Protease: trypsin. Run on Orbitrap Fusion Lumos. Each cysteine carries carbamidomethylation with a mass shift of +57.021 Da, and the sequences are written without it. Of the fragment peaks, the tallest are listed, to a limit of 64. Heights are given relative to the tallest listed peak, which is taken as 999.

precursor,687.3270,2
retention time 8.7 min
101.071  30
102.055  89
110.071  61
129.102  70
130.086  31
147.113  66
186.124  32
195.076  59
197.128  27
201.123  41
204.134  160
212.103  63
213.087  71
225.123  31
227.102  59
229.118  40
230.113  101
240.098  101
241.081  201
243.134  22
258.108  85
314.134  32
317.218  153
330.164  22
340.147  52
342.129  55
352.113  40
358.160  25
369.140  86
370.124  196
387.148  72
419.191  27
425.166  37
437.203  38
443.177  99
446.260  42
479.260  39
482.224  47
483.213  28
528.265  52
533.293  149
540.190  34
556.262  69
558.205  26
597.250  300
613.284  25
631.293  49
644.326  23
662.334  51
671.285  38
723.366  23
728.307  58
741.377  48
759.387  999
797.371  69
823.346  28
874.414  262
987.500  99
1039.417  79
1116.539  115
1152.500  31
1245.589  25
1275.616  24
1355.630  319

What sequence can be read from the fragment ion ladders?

With m/z 687.3270 and charge 2+, the precursor has a neutral mass of 1372.639 Da.

y series read C-terminus first; origin at water plus a proton (19.018):
y1 147.113: +128.095 = K
y2 204.134: +57.021 = G
y3 317.218: +113.084 = L/I
y4 446.260: +129.042 = E
y5 533.293: +87.033 = S
y6 662.334: +129.041 = E
y7 759.387: +97.053 = P
y8 874.414: +115.027 = D
y9 987.500: +113.086 = L/I
y10 1116.539: +129.039 = E
y11 1245.589: +129.050 = E
From the final y ion to the whole peptide (MH+): 128.06 = Q

b series, read from the N-terminus, starting from a proton (1.007):
b2 258.108: +257.101 = perhaps A + W, or C(+57.02) + P, or E + Q (order unknown)
b3 387.148: +129.040 = E

The matched peptide reads QEELDPESELGK and has a calculated mass of 1372.636 Da. The mass differences alone cannot distinguish L from I.

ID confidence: firm
Ion assignments: 101.07: a1, 102.06: imm E, 129.10: y1-H2O, 130.09: y1-NH3, 147.11: y1, 186.12: y2-H2O, 201.12: int LD-CO, 204.13: y2, 213.09: int DP, 225.12: int EL-H2O, 227.10: int PE, 229.12: int LD, 230.11: a2, 240.10: b2-H2O, 241.08: b2-NH3, 243.13: int EL, 258.11: b2, 314.13: int PES, 317.22: y3, 330.16: int SEL, 340.15: int ELD-H2O, 342.13: int DPE, 358.16: int ELD, 369.14: b3-H2O, 370.12: b3-NH3, 387.15: b3, 443.18: int PESE, 446.26: y4, 482.22: b4-H2O, 483.21: b4-NH3, 533.29: y5, 556.26: int PESEL, 597.25: b5-H2O, 613.28: int PESELG, 644.33: y6-H2O, 662.33: y6, 741.38: y7-H2O, 759.39: y7, 823.35: b7-H2O, 874.41: y8, 987.50: y9, 1039.42: b9-H2O, 1116.54: y10, 1152.50: b10-H2O, 1245.59: y11